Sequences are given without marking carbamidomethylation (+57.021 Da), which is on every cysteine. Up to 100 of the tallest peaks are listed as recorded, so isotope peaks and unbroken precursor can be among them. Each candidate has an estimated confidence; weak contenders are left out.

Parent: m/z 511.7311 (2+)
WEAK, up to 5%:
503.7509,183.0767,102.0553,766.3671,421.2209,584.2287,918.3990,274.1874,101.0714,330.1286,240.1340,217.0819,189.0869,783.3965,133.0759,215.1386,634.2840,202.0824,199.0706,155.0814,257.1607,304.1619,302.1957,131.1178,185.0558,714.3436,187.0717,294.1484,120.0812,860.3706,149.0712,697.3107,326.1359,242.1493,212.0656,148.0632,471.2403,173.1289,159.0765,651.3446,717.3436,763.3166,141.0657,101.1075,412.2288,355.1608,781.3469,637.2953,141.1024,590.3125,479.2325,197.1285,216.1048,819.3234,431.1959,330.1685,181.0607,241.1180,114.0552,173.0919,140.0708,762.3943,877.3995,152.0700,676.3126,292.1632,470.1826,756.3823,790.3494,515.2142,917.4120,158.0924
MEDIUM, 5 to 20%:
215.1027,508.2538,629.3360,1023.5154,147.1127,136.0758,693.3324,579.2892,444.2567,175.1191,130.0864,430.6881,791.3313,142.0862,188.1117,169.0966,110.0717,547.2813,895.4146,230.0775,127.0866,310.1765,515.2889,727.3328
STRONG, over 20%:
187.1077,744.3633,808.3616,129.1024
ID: DVDNASM(ox)VR
Assignment confidence: secure, 99%
Modifications: oxidation on M7 | Formula: C39H67N13O17S | Theoretical neutral mass: 1021.4499 Da | Precursor mass error: -2.2 ppm | Bond coverage: 7 of 8 | Source protein: Internexin neuronal intermediate filament protein, alpha b (inab, F1Q8F1) | Residues: 194-202 | Species: Danio rerio | Observed mass: 1021.448 Da
Peak identities:
187.1077 a2
744.3633 y7-CH4SO
808.3616 y7
215.1027 b2
508.2538 y4
629.3360 y6-CH4SO
693.3324 y6
579.2892 y5
444.2567 y4-CH4SO
175.1191 y1
791.3313 y7-NH3
188.1117 a2 M+1
230.0775 DN internal
515.2889 y5-CH4SO
421.2209 y3
584.2287 b6-H2O
274.1874 y2
330.1286 b3
202.0824 DN-CO internal
257.1607 y2-NH3
159.0765 AS internal
141.0657 AS-H2O internal
216.1048 b2 M+1
676.3126 y6-NH3
790.3494 y7-H2O
515.2142 b5
158.0924 y1-NH3

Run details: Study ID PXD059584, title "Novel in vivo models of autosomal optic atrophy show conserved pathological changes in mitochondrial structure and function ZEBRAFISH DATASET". This sample is of Danio rerio origin. 25 larval heads lysed in LYSE buffer with beads and sonication; iST kit (PreOmics) digestion; C18 nano-LC (Ultimate 3000 RSLCnano) on Q Exactive, HCD; MaxQuant label-free quantification. Sample conditions: material: larval heads. Proteins were subjected to digestion with trypsin. Recorded on Q Exactive. Fragments with a clear isotope pattern were recalculated as singly charged ions.